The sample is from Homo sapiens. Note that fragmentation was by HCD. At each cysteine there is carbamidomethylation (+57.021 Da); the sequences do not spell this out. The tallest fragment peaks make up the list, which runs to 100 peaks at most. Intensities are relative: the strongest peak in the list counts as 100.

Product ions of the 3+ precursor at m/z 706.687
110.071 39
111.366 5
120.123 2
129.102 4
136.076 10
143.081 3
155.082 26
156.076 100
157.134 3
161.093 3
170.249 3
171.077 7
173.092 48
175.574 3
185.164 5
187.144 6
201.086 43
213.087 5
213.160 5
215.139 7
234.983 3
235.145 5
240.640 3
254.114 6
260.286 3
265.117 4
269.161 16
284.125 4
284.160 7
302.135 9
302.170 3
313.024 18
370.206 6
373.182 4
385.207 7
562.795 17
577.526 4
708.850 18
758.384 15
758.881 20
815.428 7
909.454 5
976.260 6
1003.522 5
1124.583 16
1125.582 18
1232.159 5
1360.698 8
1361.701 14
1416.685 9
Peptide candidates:
1. AETSTLVYEPWRDSLTLH, highly likely, 90%
Elemental formula: C95H144N24O31
Monoisotopic mass: 2117.0429 Da
Matched intensity: 71%
Backbone bonds with an ion: 8 of 17
Protein match: Fibronectin type III domain-containing protein 11 (FNDC11, Q9BVV2)
Order not shown by the fragments: A1-E2, S4-L6, Y8-E9, P10-L15
Labelled peaks:
110.071 imm(H)
136.076 imm(Y)
156.076 y1
173.092 a2
185.164 LV-28 internal
187.144 TL-28 internal
201.086 b2
213.160 LV internal
215.139 TL internal
269.161 y2
284.125 b3-18
284.160 STL-18 internal
302.135 b3
302.170 STL internal
370.206 y3
562.795 y9^2
708.850 y11^2
758.384 y12^2
758.881 y12^2 iso1
1124.583 y9
1125.582 y9 iso1
1416.685 y11